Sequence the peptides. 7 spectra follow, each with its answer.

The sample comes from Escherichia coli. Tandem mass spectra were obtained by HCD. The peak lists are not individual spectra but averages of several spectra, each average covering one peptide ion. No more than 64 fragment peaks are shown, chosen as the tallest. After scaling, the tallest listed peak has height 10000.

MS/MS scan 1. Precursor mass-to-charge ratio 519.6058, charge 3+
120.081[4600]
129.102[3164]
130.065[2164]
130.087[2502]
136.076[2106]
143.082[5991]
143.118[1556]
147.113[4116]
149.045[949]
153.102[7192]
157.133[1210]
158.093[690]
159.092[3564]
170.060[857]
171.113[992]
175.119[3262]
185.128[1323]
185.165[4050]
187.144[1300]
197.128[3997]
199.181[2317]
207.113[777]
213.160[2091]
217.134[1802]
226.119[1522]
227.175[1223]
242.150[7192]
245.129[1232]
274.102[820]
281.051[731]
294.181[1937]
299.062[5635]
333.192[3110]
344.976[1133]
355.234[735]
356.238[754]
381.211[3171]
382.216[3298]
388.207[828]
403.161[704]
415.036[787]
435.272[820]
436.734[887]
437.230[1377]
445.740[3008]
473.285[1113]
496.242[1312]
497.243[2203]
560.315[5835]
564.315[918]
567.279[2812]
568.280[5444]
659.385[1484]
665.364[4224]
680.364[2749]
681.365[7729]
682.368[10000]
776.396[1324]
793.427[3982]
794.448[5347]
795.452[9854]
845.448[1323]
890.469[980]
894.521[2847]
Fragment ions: 175.119 (y1+ +R), 473.285 (y4+ +NAI), 560.315 (y5+ +S), 659.385 (y6+ +V), 845.448 (y8+ +DA), 171.113 (b2+ +IG), 158.093 (y1-NH3+), 153.102 (b2-H2O+), 143.118 (a2+)
Possible sequences:
- IGQNEAVDAVSNAIR | 0.90
Chemical formula: C64H109N21O24
Order not shown by the fragments: I1-G2, Q3-V7, D8-A9, N12-I14

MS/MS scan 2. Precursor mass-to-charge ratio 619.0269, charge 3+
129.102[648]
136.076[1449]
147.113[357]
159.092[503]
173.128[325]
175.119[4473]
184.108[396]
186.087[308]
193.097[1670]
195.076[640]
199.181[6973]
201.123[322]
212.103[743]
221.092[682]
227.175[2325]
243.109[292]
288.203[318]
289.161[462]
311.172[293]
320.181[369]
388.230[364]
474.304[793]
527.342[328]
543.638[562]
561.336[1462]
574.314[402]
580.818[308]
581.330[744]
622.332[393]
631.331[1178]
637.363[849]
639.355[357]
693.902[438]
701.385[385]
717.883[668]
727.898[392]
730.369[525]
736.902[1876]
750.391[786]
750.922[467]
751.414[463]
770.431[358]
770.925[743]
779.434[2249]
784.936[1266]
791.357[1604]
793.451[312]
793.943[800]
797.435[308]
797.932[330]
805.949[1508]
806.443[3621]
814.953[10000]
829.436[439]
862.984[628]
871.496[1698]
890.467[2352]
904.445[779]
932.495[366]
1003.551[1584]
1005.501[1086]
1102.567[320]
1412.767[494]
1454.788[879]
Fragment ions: 175.119 (y1+ +R), 527.342 (y4+ +PVR), 580.818 (y9++), 637.363 (y10++ +I), 693.902 (y11++ +I), 750.922 (y12++ +N), 779.434 (y13++ +G), 814.953 (y14++ +A), 543.638 (y14+++), 871.496 (y15++ +I), 581.330 (y15+++), 227.175 (b2+ +II), 639.355 (y5-NH3+), 320.181 (y5-NH3++), 770.431 (y13-H2O++), 770.925 (y13-NH3++), 805.949 (y14-H2O++), 806.443 (y14-NH3++), 862.984 (y15-NH3++), 199.181 (a2+), 243.109 (internal AGN), 751.414 (y12++ isotope)
Possible sequences:
- IIAGNIINFSREPVRR | 0.99
Chemical formula: C82H139N27O22
Order not shown by the fragments: N8-E12, P13-R15

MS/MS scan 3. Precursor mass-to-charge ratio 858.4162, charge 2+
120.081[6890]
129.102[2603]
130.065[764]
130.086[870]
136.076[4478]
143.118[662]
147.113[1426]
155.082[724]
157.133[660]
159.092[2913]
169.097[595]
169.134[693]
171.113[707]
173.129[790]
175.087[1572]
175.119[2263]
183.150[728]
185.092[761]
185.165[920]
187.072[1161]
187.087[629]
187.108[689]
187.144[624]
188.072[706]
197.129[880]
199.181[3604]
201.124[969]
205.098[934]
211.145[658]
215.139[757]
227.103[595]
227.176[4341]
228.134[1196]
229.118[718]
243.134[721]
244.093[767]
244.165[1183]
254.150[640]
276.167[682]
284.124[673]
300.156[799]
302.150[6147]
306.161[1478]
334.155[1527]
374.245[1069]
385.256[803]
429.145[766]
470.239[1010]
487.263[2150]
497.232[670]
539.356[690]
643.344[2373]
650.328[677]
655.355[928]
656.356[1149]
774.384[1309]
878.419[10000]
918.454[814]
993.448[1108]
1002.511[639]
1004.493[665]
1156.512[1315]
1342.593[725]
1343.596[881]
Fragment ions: 175.119 (y1+ +R), 276.167 (y2+ +T), 487.263 (y4+ +PN), 650.328 (y5+ +Y), 878.419 (y7+ +PM), 993.448 (y8+ +D), 497.232 (y8++), 1156.512 (y9+ +Y), 1342.593 (y10+ +W), 227.176 (b2+ +IL), 374.245 (b3+ +F), 470.239 (y4-NH3+), 199.181 (a2+), 306.161 (internal FW-CO), 334.155 (internal FW), 120.081 (Imm-F), 136.076 (Imm-Y), 159.092 (Imm-W), 1343.596 (y10+ isotope)
Possible sequences:
- ILFWYDPMYPNTR | 0.99
Chemical formula: C83H114N18O20S
Order not shown by the fragments: P7-M8, P10-N11

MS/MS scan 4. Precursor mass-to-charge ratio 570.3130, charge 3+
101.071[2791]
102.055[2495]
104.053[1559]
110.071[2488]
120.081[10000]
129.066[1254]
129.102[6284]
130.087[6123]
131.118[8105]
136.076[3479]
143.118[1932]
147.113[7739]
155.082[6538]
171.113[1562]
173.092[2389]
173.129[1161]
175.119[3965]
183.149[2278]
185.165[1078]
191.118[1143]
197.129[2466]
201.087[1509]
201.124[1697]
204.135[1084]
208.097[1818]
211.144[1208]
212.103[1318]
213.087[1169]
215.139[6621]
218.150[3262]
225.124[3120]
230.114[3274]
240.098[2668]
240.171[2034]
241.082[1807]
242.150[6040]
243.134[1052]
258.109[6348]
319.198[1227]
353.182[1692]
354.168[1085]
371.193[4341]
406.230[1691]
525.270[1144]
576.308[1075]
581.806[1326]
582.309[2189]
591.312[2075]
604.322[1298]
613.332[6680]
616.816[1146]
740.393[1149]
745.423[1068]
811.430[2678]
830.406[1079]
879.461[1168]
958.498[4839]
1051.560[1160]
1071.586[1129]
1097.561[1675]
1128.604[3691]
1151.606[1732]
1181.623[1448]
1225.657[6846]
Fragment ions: 740.393 (y7+), 811.430 (y8+ +A), 958.498 (y9+ +F), 1071.586 (y10+ +I), 1128.604 (y11+ +G), 1225.657 (y12+ +P), 613.332 (y12++), 242.150 (b2+ +IQ), 371.193 (b3+ +E), 604.322 (y12-H2O++), 225.124 (b2-NH3+), 353.182 (b3-H2O+), 354.168 (b3-NH3+), 1151.606 (b11-NH3+), 101.071 (Imm-Q), 102.055 (Imm-E), 120.081 (Imm-F)
Possible sequences:
- IQELPGIFAQALSTAK + a sodium ion in place of a proton (+21.982 Da) (site open) | 0.99

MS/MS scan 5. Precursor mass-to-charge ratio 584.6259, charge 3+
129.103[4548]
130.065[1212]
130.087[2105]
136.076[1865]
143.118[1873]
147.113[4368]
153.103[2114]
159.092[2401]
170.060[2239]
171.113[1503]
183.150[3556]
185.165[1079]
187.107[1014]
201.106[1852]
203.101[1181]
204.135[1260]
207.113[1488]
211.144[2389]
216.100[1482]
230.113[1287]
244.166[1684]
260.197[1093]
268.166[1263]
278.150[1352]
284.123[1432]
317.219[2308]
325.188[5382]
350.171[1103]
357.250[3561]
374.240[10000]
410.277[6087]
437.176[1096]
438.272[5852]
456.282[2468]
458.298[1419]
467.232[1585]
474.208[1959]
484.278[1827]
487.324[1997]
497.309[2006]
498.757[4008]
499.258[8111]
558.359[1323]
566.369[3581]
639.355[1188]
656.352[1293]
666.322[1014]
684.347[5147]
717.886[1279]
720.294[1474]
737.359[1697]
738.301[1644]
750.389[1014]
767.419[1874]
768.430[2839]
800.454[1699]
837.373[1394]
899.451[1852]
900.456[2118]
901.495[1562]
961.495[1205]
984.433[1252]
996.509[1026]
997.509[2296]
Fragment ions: 147.113 (y1+ +K), 837.373 (y7+), 984.433 (y8+ +F), 171.113 (b3++ +IAR), 768.430 (b7+), 129.103 (y1-H2O+), 130.087 (y1-NH3+), 130.065 (y2-NH3++)
Possible sequences:
- IARDQLAFAETEMEK | 0.90
Chemical formula: C75H122N20O26S
Order not shown by the fragments: I1-R3, D4-A7, A9-E14

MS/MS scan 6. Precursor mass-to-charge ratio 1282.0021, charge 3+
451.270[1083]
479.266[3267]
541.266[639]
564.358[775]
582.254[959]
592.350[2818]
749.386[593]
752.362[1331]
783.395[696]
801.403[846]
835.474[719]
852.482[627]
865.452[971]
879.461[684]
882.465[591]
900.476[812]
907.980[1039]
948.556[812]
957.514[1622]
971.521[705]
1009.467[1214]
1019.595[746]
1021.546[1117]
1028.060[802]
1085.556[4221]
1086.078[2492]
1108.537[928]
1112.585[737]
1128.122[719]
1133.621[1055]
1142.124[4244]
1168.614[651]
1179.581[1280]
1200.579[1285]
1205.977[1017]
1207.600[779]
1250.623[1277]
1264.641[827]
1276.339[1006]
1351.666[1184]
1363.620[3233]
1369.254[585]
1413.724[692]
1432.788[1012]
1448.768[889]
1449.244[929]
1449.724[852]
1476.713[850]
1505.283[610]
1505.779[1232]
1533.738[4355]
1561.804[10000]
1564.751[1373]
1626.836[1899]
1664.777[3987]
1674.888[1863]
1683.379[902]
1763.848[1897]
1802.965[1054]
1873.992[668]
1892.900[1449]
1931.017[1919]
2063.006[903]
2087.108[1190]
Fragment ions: 749.386 (y6+), 1009.467 (y8+ +ME), 1108.537 (y9+ +V), 1179.581 (y10+ +A), 1250.623 (y11+ +A), 1351.666 (y12+ +T), 1561.804 (y14+ +PL), 1674.888 (y15+ +L), 1802.965 (y16+ +Q), 1873.992 (y17+ +A), 1931.017 (y18+ +G), 2087.108 (y20+ +GV), 1112.585 (y21++ +H), 1505.283 (y29++), 1626.836 (y31++ +KD), 1683.379 (y32++ +I), 1205.977 (y34+++ +LH), 479.266 (b4+), 592.350 (b5+ +I), 835.474 (b7+ +KD), 948.556 (b8+ +L), 1019.595 (b9+ +A), 1432.788 (b13+), 879.461 (b16++ +TSH), 907.980 (b17++ +G), 957.514 (b18++ +V), 1021.546 (b20++ +GA), 1142.124 (b22++ +QL), 451.270 (a4+), 564.358 (a5+), 1276.339 (parent-NH3+++), 1505.779 (y29++ isotope)
Possible sequences:
- IDLHIKDLANALDTSHGVGAQLPLTAAVMEMMQALR | 0.99
Chemical formula: C166H279N47O51S3
Order not shown by the fragments: I1-D2, L3-H4, K6-D7, N10-D13, T14-S15, P23-L24, M29-E30, M31-R36

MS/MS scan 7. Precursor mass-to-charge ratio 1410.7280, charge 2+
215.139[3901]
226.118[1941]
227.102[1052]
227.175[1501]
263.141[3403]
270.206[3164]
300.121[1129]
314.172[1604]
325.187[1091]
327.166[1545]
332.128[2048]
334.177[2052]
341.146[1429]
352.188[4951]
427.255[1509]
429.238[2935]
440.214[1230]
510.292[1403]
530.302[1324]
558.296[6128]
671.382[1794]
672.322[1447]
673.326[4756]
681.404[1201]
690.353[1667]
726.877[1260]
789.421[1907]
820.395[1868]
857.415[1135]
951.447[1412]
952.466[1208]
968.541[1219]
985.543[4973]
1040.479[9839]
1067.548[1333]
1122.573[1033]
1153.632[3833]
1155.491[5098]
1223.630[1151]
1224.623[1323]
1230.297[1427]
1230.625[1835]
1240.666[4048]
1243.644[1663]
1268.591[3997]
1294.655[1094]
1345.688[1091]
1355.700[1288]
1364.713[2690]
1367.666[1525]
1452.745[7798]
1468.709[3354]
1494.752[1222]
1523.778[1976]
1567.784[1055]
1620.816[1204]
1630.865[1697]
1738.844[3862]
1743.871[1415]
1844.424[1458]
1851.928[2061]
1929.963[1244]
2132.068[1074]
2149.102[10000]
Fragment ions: 673.326 (y6+), 820.395 (y7+ +F), 1040.479 (y9+ +GY), 1268.591 (y11+ +IN(+0.98)), 1367.666 (y12+ +V), 1468.709 (y13+ +T), 1567.784 (y14+ +V), 227.175 (b2+ +II), 558.296 (b5+ +MAE), 671.382 (b6+ +I), 968.541 (b9+ +PSL), 2132.068 (y20-H2O+), 530.302 (a5+), 314.172 (internal AEI), 332.128 (internal MAE), 429.238 (internal TVIN(+0.98))
Possible sequences:
- IIMAEIPSLLGN(+0.98)VTVIN(+0.98)GYFPQGESR | 0.99
Chemical formula: C127H202N30O40S
Order not shown by the fragments: M3-E5, P7-L9, L10-N12, I16-N17, G18-Y19, P21-R26